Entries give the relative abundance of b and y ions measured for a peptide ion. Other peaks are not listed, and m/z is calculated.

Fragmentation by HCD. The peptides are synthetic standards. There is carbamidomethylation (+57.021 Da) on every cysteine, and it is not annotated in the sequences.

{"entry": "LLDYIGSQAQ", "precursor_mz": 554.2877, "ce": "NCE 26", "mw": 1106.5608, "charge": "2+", "m_z": [961.499, 890.462, 881.400, 766.373, 675.371, 618.350, 603.310, 505.266, 490.226, 433.204, 346.172, 342.202, 227.175, 218.114, 147.076], "relInt": [25, 13, 5, 8, 5, 23, 27, 51, 38, 7, 13, 41, 27, 59, 100], "assignment": ["b9", "b8", "y8", "y7", "b6", "b5", "y6", "b4", "y5", "y4", "y3", "b3", "b2", "y2", "y1"]}

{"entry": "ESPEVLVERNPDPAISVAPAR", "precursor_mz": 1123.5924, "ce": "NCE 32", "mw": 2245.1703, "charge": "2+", "m_z": [1903.976, 1832.939, 1365.664, 1207.643, 1153.585, 1093.600, 1059.071, 1039.542, 1036.537, 1015.555, 902.507, 881.520, 852.973, 823.923, 754.398, 713.430, 682.376, 655.330, 600.346, 542.246, 513.314, 443.177, 414.246, 343.209, 175.119], "relInt": [2, 1, 79, 5, 4, 9, 16, 3, 1, 3, 10, 100, 1, 1, 1, 1, 8, 1, 3, 2, 1, 1, 2, 3, 6], "assignment": ["b18", "b17", "b12", "y12", "b10", "y11", "y20++", "b9", "b20++", "y19++", "y17++", "y9", "y16++", "b15++", "b7", "y7", "y13++", "b6", "y6", "b5", "y5", "b4", "y4", "y3", "y1"]}

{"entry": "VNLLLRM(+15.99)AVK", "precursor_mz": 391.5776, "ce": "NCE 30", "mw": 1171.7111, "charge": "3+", "m_z": [927.544, 846.523, 733.439, 620.355, 537.329, 480.307, 464.254, 428.757, 423.765, 367.223, 327.203, 317.218, 310.681, 246.181, 214.119, 159.113, 147.113], "relInt": [18, 38, 30, 11, 100, 71, 3, 4, 45, 35, 11, 5, 6, 17, 47, 1, 91], "assignment": ["b8", "y7", "y6", "y5", "y9++", "y8++", "y4", "b7++", "y7++", "y6++", "b3", "y3", "y5++", "y2", "b2", "y3++", "y1"]}